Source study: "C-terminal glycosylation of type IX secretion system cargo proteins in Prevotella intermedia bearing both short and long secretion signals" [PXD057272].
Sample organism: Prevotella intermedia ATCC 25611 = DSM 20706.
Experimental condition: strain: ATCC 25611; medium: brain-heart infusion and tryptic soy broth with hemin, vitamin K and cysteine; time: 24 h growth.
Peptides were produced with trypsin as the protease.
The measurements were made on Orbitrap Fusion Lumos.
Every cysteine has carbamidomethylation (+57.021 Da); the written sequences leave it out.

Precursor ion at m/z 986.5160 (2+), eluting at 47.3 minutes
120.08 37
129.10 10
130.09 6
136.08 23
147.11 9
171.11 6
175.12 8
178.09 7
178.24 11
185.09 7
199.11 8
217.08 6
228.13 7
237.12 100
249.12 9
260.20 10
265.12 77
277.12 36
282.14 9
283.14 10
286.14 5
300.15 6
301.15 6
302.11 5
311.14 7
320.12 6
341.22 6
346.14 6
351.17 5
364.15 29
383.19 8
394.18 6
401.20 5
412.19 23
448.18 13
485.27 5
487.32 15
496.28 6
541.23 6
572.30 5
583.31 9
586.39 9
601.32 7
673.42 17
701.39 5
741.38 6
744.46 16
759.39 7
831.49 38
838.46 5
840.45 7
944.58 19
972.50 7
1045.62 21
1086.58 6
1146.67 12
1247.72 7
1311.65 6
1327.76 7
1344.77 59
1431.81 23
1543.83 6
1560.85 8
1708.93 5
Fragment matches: 147.11 -> y1 +K, 260.20 -> y2 +I, 487.32 -> y4 +NI, 586.39 -> y5 +V, 673.42 -> y6 +S, 744.46 -> y7 +A, 831.49 -> y8 +S, 944.58 -> y9 +L, 1045.62 -> y10 +T, 1146.67 -> y11 +T, 1247.72 -> y12 +T, 1344.77 -> y13 +P, 1431.81 -> y14 +S, 1560.85 -> y15 +E, 265.12 -> b2 +TY, 412.19 -> b3 +F, 541.23 -> b4 +E, 129.10 -> y1-H2O, 130.09 -> y1-NH3, 1543.83 -> y15-NH3, 394.18 -> b3-H2O, 237.12 -> a2, 171.11 -> PT-CO internal, 185.09 -> SP internal, 199.11 -> PT internal, 217.08 -> ES internal, 228.13 -> NI internal, 249.12 -> FE-CO internal, 277.12 -> FE internal, 282.14 -> PTT-H2O internal, 283.14 -> YF-CO internal, 286.14 -> SPT internal, 300.15 -> PTT internal, 301.15 -> SVN internal, 311.14 -> YF internal, 341.22 -> NII internal, 346.14 -> FES-H2O internal, 364.15 -> FES internal, 401.20 -> PTTT internal, 601.32 -> PTTTLS internal, 120.08 -> imm(F), 136.08 -> imm(Y)
Peptide call: TYFESPTTTLSASVNIIK, 99%
Share of listed intensity explained: 83%
Bonds covered: 15 of 17
Measured neutral mass: 1971.017 Da